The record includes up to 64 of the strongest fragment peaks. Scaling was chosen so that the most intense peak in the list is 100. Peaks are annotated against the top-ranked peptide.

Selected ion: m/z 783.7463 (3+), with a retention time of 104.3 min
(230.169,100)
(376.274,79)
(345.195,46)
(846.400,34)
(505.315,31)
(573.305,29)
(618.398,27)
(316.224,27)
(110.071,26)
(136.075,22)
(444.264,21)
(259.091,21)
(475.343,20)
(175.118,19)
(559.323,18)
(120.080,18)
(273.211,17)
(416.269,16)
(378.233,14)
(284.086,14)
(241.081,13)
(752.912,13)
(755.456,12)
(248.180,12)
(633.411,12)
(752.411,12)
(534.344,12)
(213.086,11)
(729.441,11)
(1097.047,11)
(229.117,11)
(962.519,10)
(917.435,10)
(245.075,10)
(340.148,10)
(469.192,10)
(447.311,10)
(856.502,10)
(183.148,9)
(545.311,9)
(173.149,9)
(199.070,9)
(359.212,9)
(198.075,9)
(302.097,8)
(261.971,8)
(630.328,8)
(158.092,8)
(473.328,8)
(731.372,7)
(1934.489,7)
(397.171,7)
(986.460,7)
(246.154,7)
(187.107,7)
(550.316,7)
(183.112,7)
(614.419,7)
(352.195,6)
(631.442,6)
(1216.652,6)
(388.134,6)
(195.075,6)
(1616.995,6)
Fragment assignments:
230.169  whole tag
376.274  y1+
345.195  b1+
846.400  b6+
573.305  b3+
316.224  y3++
444.264  b2+
475.343  y2+
559.323  y7++
416.269  a2+
752.912  y11++ isotope
752.411  y11++
729.441  y4-NH3+
917.435  b7+
545.311  a3+
630.328  b4+
731.372  b5+
986.460  b8-H2O+
550.316  y7-H2O++
614.419  y3-NH3+
631.442  y3+
Peptide call: (tmt)-DVQ(deam)GTDASLDEELDRVK(tmt)
Probability correct: 99%
Molecular formula: C93[13C]8H167N23[15N]2O38
Calculated mass: 2348.2113 Da
Mass error: +2.5 ppm
Source protein: Stomatin-like protein 2, mitochondrial (STOML2, Q9UJZ1)
Taxon: Homo sapiens
Observed mass: 2348.217 Da

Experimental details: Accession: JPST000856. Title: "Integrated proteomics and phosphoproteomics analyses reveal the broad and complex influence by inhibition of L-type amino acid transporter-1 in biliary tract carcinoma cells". The sample material stems from Homo sapiens. The protein sample was treated with trypsin for digestion. Instrument | Q Exactive.